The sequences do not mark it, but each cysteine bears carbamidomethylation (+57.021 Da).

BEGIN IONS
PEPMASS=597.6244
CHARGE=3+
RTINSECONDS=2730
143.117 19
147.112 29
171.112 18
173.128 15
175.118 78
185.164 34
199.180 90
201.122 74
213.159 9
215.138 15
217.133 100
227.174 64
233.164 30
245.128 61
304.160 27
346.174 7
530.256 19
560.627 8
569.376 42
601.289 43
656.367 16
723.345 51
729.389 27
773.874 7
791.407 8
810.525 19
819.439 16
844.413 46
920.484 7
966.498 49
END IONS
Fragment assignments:
y1 175.12
a2 217.13
b2 245.13
y2 304.16
b3 346.17
y4 530.26
y5 601.29
y12^2+ 723.35
y6 729.39
y13^2+ 773.87
y7 844.41
Top hit: PFTPFDEIDKAPEER
Certainty: secure
Elemental formula: C81H119N19O27 | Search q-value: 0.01 | Neutral mass: 1789.851 Da

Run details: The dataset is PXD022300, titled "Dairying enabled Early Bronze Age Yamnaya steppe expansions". Recorded for this sample: organism: Homo sapiens; material: dental calculus (ancient). The peptides result from digestion with trypsin. Instrument used: Q Exactive HF.